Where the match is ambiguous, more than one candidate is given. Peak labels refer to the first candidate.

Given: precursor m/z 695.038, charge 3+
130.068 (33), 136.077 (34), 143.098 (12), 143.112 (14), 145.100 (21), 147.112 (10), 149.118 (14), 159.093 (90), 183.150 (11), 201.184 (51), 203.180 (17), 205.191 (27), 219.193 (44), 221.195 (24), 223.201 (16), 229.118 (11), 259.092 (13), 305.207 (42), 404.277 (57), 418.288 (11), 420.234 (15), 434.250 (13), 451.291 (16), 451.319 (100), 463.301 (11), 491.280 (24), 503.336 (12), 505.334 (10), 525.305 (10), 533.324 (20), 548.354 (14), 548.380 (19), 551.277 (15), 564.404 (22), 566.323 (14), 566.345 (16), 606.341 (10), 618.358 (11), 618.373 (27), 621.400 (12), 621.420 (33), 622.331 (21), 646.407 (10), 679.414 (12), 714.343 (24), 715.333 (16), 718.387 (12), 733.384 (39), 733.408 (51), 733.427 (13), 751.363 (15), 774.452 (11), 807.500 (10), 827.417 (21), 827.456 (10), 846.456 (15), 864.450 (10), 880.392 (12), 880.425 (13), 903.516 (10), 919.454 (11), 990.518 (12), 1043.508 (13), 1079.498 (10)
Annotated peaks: 159.093 (imm W), 404.277 (b1), 451.319 (y1), 564.404 (y2), 618.373 (b3), 621.420 (y3), 733.384 (y10++), 733.408 (b4), 807.500 (y4), 990.518 (b6)
Call: [iTRAQ8plex]-VVDDWANDGWGLK[iTRAQ8plex] (0.99)
Cleavages seen: 8 of 12 | Protein's organism: Felis catus

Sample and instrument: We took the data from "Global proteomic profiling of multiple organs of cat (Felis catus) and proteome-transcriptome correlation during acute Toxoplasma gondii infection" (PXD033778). The sample was obtained from Felis catus. Experimental condition: time: 7 days post-infection. enzyme=trypsin. The instrument was TripleTOF 5600.